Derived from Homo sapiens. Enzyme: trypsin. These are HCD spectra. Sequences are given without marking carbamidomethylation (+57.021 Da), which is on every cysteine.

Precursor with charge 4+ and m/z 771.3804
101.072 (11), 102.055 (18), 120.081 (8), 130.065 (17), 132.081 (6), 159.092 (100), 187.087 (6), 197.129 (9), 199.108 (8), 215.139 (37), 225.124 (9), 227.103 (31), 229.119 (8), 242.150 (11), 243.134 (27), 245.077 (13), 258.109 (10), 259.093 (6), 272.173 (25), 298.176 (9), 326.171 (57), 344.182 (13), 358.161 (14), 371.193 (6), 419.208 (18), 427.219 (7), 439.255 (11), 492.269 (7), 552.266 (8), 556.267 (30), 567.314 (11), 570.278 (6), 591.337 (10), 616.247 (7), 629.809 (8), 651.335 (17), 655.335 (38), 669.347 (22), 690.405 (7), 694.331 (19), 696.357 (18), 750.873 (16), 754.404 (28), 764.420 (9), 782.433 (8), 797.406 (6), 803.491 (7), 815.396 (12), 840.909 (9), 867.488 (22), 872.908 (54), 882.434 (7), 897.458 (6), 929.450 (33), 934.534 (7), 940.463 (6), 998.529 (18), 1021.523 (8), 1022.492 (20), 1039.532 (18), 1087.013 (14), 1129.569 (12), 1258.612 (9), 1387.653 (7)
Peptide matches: {"ELTPEVLQEWLDELEEMMLVVHM(+15.99)PR": "confident, 99%"}
Modified residues: oxidation on M23
Formula: C136H216N32O43S3
Theoretical neutral mass: 3081.4861 Da
Explained intensity: 92%
Bonds covered: 21 of 24
Source protein: Antithrombin-III (SERPINC1, P01008)
Location: 330-354
Neutral mass: 3081.492 Da
Ion assignments:
101.072 (11) = Q immonium, 102.055 (18) = a1+, 120.081 (8) = unknown, 130.065 (17) = unknown, 132.081 (6) = unknown, 159.092 (100) = W immonium, 187.087 (6) = unknown, 197.129 (9) = unknown, 199.108 (8) = TP internal, 215.139 (37) = a2+, 225.124 (9) = b2-H2O+, 227.103 (31) = PE internal, 229.119 (8) = EV internal, 242.150 (11) = LQ internal, 243.134 (27) = b2+, 245.077 (13) = DE internal, 258.109 (10) = QE internal, 259.093 (6) = EE internal, 272.173 (25) = y2+, 298.176 (9) = unknown, 326.171 (57) = b3-H2O+, 344.182 (13) = b3+, 358.161 (14) = LDE internal, 371.193 (6) = LQE internal, 419.208 (18) = y3+, 427.219 (7) = TPEV internal, 439.255 (11) = PEVL internal, 492.269 (7) = y4-CH4SO+, 552.266 (8) = b5-H2O+, 556.267 (30) = y4+, 567.314 (11) = PEVLQ internal, 570.278 (6) = b5+, 591.337 (10) = y5-CH4SO+, 616.247 (7) = unknown, 629.809 (8) = y10++, 651.335 (17) = b6-H2O+, 655.335 (38) = y5+, 669.347 (22) = b6+, 690.405 (7) = y6-CH4SO+, 694.331 (19) = y11++, 696.357 (18) = PEVLQE internal, 750.873 (16) = y12++, 754.404 (28) = y6+, 764.420 (9) = b7-H2O+, 782.433 (8) = b7+, 797.406 (6) = unknown, 803.491 (7) = y7-CH4SO+, 815.396 (12) = y13++, 840.909 (9) = y14-CH4SO++, 867.488 (22) = y7+, 872.908 (54) = y14++, 882.434 (7) = unknown, 897.458 (6) = unknown, 929.450 (33) = y15++, 934.534 (7) = y8-CH4SO+, 940.463 (6) = unknown, 998.529 (18) = y8+, 1021.523 (8) = b9-H2O+, 1022.492 (20) = y16++, 1039.532 (18) = b9+, 1087.013 (14) = y17++, 1129.569 (12) = y9+, 1258.612 (9) = y10+, 1387.653 (7) = y11+